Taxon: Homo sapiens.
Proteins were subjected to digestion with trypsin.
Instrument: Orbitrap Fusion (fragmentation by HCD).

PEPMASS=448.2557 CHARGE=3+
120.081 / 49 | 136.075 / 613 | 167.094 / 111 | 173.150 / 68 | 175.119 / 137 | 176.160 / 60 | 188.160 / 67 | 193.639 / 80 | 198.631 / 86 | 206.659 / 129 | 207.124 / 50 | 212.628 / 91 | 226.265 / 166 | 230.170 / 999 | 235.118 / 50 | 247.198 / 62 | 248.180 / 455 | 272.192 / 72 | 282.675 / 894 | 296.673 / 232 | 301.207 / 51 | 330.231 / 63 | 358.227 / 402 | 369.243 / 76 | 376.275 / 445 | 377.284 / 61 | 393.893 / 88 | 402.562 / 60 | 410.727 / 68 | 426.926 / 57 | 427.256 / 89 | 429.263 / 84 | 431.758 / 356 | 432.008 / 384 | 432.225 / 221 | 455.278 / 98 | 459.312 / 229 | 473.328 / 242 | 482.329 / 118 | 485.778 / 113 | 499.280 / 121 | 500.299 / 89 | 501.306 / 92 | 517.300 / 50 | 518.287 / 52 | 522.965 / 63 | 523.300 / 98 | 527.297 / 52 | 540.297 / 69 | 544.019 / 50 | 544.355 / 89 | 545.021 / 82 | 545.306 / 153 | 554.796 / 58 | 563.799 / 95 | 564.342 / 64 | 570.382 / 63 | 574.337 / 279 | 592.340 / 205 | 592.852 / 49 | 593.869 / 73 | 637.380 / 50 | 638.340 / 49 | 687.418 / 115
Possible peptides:
1. [TMT6plex]-QPHLDM[Oxidation]K[TMT6plex] [high]
Mods: a TMT 6/10/11-plex tag on the N-terminus, oxidation on M6 and a TMT 6/10/11-plex tag on K7
Molecular formula: C53[13C]8H101N13[15N]2O16S
Mass error: -2.1 ppm
Explained intensity: 33%
Protein's organism: Homo sapiens
Fragment matches:
120.081 / 49 = unknown | 136.075 / 613 = unknown | 167.094 / 111 = unknown | 173.150 / 68 = unknown | 175.119 / 137 = unknown | 176.160 / 60 = unknown | 188.160 / 67 = unknown | 193.639 / 80 = unknown | 198.631 / 86 = unknown | 206.659 / 129 = unknown | 207.124 / 50 = unknown | 212.628 / 91 = unknown | 226.265 / 166 = unknown | 230.170 / 999 = tag ion | 235.118 / 50 = unknown | 247.198 / 62 = unknown | 248.180 / 455 = unknown | 272.192 / 72 = unknown | 282.675 / 894 = unknown | 296.673 / 232 = b3++ | 301.207 / 51 = unknown | 330.231 / 63 = a1 | 358.227 / 402 = b1 | 369.243 / 76 = unknown | 376.275 / 445 = y1 | 377.284 / 61 = unknown | 393.893 / 88 = unknown | 402.562 / 60 = unknown | 410.727 / 68 = b5++ | 426.926 / 57 = precursor-CH4SO+++ | 427.256 / 89 = unknown | 429.263 / 84 = unknown | 431.758 / 356 = unknown | 432.008 / 384 = unknown | 432.225 / 221 = unknown | 455.278 / 98 = b2 | 459.312 / 229 = y2-CH4SO | 473.328 / 242 = unknown | 482.329 / 118 = unknown | 485.778 / 113 = unknown | 499.280 / 121 = unknown | 500.299 / 89 = unknown | 501.306 / 92 = unknown | 517.300 / 50 = unknown | 518.287 / 52 = unknown | 522.965 / 63 = unknown | 523.300 / 98 = unknown | 527.297 / 52 = unknown | 540.297 / 69 = unknown | 544.019 / 50 = unknown | 544.355 / 89 = unknown | 545.021 / 82 = unknown | 545.306 / 153 = unknown | 554.796 / 58 = unknown | 563.799 / 95 = unknown | 564.342 / 64 = a3 | 570.382 / 63 = unknown | 574.337 / 279 = y3-CH4SO | 592.340 / 205 = b3 | 592.852 / 49 = unknown | 593.869 / 73 = unknown | 637.380 / 50 = unknown | 638.340 / 49 = y3 | 687.418 / 115 = b4-H2O